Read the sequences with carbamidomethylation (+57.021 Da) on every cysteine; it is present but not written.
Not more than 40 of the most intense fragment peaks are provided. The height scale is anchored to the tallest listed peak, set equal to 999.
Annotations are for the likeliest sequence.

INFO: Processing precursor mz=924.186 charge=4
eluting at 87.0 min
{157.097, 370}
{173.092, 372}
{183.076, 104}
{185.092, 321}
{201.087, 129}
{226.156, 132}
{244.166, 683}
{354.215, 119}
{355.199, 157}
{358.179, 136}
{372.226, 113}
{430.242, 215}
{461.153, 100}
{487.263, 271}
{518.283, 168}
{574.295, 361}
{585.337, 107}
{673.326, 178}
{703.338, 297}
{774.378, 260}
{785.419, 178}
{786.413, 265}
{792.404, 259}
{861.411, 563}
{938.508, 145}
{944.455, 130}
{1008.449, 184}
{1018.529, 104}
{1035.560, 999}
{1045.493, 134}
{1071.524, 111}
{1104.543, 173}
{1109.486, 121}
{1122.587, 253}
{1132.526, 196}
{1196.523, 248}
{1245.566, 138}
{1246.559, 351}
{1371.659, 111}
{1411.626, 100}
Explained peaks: {"244.166": "y2", "372.226": "y3", "585.337": "y5", "938.508": "y8", "1035.560": "y9", "518.283": "y9^2+", "1122.587": "y10", "201.087": "b2", "226.156": "y2-H2O", "354.215": "y3-H2O", "355.199": "y3-NH3", "1018.529": "y9-NH3", "183.076": "b2-H2O", "173.092": "a2"}
Best candidate: EAPS(ph)PLMIHSPQM(ox)SQFQSLTHQSPPQQNVQPK
Match confidence: outside chance
Competing matches: EAPSPLMIHS(ph)PQM(ox)SQFQSLTHQSPPQQNVQPK - outside chance; EAPSPLM(ox)IHSPQMS(ph)QFQSLTHQSPPQQNVQPK - outside chance; EAPSPLMIHSPQM(ox)SQFQS(ph)LTHQSPPQQNVQPK - outside chance
Too few site-determining ions to place the modification firmly.
Measured neutral mass: 3692.715 Da

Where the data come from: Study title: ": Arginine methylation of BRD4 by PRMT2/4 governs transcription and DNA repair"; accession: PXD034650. Sample origin: Homo sapiens. Sample conditions: strain: HEK293T; material: Myc-BRD4 immunoprecipitate gel band; genotype: overexpression of Myc-BRD4. Proteolysis: trypsin. How were the spectra acquired? On Orbitrap Fusion Lumos, using HCD.